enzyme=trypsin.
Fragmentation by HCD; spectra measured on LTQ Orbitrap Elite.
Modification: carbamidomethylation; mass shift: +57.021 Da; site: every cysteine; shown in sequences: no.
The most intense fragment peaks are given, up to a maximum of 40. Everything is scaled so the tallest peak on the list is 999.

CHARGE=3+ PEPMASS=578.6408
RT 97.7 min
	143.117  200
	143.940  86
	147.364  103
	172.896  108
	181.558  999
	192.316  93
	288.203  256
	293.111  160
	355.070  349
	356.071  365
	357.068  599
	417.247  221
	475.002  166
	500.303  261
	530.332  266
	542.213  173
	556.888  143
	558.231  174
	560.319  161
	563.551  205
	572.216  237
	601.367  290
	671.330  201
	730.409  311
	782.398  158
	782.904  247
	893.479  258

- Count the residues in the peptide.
  Number of residues: 17.

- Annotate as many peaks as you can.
  a2 (143.117), y2 (288.203), y3 (417.247), y4 (530.332), y5 (601.367), b8 (671.330), y6 (730.409), y15^2+ (782.398), y15^2+ iso1 (782.904), y7 (893.479)

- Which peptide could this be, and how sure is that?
  AVPSGASTGIYEALELR
Posterior probability: 99%
Also possible: none